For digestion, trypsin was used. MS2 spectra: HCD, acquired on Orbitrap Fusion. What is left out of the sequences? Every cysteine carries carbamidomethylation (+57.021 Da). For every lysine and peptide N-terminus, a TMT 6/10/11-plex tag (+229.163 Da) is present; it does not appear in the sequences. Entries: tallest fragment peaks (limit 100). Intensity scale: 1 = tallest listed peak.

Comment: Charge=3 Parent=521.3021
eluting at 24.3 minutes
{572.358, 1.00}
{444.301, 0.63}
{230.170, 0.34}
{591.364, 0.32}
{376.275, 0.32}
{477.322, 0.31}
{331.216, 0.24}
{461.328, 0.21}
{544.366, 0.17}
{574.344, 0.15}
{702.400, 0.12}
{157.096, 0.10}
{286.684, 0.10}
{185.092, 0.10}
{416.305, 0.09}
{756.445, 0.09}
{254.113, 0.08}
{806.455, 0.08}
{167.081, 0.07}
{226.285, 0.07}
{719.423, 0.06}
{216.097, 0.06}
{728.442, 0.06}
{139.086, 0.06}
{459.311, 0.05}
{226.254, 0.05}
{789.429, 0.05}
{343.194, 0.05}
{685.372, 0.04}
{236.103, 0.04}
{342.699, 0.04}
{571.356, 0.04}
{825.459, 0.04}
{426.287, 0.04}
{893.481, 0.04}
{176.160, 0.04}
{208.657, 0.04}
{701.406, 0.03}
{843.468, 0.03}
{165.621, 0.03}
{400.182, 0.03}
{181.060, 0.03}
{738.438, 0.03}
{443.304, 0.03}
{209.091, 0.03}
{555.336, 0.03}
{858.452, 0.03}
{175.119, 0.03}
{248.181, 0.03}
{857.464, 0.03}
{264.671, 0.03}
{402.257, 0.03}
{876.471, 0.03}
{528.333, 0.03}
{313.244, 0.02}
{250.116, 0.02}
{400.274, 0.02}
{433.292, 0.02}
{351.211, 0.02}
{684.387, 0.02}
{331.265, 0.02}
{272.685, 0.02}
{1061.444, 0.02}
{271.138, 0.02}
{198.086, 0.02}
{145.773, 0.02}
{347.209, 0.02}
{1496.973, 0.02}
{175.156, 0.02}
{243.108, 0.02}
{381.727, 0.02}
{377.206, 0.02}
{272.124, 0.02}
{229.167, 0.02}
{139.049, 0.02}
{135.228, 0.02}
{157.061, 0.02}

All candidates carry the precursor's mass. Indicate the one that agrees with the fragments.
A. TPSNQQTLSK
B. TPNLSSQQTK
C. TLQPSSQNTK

C fits best. Matched b and y ions stand at 2 for A, 3 for B and 11 for C.

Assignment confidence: 0.99
Interpreted peaks:
ion	m/z
internal-PS-CO	157.096
internal-PS-H2O	167.081
internal-PS	185.092
internal-SQ-H2O	198.086
internal-SQ	216.097
whole tag	230.170
internal-QN	243.108
internal-PSS-H2O	254.113
internal-PSS	272.124
b1+	331.216
y4-H2O++	351.211
y1+	376.275
internal-QPSS	400.182
a2+	416.305
b2-H2O+	426.287
b2+	444.301
y2-H2O+	459.311
y2+	477.322
a3+	544.366
b3-NH3+	555.336
b3+	572.358
y3+	591.364
y4-H2O+	701.406
y4-NH3+	702.400
y4+	719.423
b5-H2O+	738.438
b5+	756.445
y5-NH3+	789.429
y5+	806.455
b6-H2O+	825.459
b6+	843.468
y6+	893.481